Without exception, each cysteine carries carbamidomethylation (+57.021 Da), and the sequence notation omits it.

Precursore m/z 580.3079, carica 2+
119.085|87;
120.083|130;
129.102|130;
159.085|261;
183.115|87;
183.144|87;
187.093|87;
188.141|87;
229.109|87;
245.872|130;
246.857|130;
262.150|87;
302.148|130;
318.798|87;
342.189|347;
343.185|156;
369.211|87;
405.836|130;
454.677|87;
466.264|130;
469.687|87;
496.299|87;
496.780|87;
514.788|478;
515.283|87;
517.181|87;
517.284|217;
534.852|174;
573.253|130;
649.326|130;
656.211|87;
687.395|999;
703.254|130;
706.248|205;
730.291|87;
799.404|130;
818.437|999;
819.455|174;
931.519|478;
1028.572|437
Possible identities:
#1 MPIMGLGVWR - 0.99
Mods: none
Share of listed intensity explained: 54%
Protein: NADP-dependent D-sorbitol-6-phosphate dehydrogenase (CEY00_Acc07290, A0A2R6RBU8)
Position in protein: 11-20
Taxon: Actinidia chinensis
Order taken from the database: G5-L6, G7-R10
Annotation: 342.189 b3, 343.185 y2-H2O, 466.264 y8²⁺, 514.788 y9²⁺, 517.284 y4, 687.395 y6, 818.437 y7, 931.519 y8, 1028.572 y9

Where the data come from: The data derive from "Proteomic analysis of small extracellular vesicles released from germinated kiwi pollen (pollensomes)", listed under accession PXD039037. Source organism: Actinidia chinensis. Sample details: material: extracellular vesicles from pollen; treatment: germinated pollen; medium: germination medium (10% sucrose, boric acid, calcium nitrate). Proteins were proteolysed with trypsin. Measured on TripleTOF 6600.